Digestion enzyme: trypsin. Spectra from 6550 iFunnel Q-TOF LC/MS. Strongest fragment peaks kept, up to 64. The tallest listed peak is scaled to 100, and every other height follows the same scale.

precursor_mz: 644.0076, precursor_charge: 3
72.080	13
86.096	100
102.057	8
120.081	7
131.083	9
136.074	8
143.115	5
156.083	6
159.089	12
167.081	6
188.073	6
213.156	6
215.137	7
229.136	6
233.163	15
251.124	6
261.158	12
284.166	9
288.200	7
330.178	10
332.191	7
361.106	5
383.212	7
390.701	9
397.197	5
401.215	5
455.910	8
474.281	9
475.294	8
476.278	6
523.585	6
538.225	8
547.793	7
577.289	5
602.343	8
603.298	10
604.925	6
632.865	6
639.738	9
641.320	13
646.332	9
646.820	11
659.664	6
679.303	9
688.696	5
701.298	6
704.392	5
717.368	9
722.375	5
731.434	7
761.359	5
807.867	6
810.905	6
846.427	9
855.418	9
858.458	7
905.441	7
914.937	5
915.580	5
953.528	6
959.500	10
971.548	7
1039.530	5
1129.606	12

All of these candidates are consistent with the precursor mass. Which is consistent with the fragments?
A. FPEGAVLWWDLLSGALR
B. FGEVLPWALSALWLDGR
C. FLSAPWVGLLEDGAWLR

Choose C, FLSAPWVGLLEDGAWLR. Matched b and y ion counts: 1 for A, 1 for B and 10 for C.

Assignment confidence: 99%
Matched peaks:
y2	288.200
y3	474.281
y5	602.343
y6	717.368
y7	846.427
y8	959.500
y10	1129.606
b2	261.158
b8	858.458
b9	971.548
b3-H2O	330.178
b4-H2O	401.215
b9-H2O	953.528
a2	233.163
int(PWV)	383.212
imm(V)	72.080
imm(L/I)	86.096
imm(F)	120.081
imm(W)	159.089